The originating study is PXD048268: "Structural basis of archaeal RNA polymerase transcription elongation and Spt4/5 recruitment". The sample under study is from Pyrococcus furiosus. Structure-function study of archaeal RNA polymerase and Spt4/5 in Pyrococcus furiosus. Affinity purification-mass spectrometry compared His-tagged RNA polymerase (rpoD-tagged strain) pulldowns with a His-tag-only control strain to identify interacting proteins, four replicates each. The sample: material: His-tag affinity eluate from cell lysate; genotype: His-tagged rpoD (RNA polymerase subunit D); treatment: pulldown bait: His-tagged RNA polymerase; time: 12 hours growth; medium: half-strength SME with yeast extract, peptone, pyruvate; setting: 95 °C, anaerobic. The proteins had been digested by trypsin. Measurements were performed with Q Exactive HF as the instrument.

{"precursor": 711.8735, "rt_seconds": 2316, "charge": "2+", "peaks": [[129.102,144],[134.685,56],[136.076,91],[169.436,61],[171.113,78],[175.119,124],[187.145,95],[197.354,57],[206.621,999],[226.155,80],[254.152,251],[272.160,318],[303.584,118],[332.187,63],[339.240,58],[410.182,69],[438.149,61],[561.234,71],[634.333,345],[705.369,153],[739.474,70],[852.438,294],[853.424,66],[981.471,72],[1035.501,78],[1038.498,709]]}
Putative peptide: IGTIGEFAPNFTR
Match probability: 0.99
Modified residues: none
Theoretical neutral mass: 1421.7303 Da
Matched intensity: 51%
Bonds covered: 8 of 12
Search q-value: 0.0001
Source protein: Lysyl aminopeptidase (PF1861, Q8TZW4)
Protein's organism: Pyrococcus furiosus
Annotation:
m/z 171.113: b2
m/z 175.119: y1
m/z 254.152: b3-H2O
m/z 272.160: b3
m/z 634.333: y5
m/z 705.369: y6
m/z 852.438: y7
m/z 981.471: y8
m/z 1038.498: y9